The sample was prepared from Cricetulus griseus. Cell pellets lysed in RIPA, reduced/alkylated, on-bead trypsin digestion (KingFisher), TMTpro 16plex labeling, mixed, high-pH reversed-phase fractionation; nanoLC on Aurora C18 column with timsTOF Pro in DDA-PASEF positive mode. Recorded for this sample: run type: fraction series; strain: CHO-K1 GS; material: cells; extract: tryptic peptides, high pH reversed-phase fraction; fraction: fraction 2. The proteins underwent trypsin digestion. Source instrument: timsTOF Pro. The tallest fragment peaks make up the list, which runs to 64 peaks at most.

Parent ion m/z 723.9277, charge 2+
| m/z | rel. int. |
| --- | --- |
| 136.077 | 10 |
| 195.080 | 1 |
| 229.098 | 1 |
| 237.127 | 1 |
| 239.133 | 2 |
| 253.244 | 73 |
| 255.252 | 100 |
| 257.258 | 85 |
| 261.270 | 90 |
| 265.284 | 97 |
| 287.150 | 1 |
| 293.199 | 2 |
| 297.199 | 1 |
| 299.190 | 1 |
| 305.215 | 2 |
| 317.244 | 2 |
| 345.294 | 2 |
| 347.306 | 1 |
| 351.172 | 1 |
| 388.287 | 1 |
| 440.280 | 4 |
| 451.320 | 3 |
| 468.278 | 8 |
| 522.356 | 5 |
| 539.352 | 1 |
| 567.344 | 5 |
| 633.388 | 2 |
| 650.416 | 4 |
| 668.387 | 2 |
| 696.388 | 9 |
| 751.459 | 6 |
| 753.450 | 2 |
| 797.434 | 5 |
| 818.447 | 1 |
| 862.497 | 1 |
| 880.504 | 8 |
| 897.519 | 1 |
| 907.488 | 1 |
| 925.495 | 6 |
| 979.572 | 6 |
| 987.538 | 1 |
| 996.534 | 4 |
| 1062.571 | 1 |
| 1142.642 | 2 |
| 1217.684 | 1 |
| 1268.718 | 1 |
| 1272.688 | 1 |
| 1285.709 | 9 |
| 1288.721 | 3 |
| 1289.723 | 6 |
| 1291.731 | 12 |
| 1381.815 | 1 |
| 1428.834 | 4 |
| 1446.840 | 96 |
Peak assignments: 451.320 = y(1), 522.356 = y(2), 650.416 = y(3), 751.459 = y(4), 880.504 = y(5), 979.572 = y(6), 468.278 = b(1), 567.344 = b(2), 696.388 = b(3), 797.434 = b(4), 925.495 = b(5), 996.534 = b(6), 633.388 = y(3)-NH3, 862.497 = y(5)-H2O, 907.488 = b(5)-H2O, 440.280 = a(1), 539.352 = a(2), 668.387 = a(3), 1446.840 = parent, 136.077 = immonium Y, 305.215 = tag ion
Potential peptides:
1) (+304.21)-YVETQAK(+304.21), good
Chemical formula: C53[13C]14H109N11[15N]4O19 | Explained intensity: 27% | Bonds covered: 6 of 6 | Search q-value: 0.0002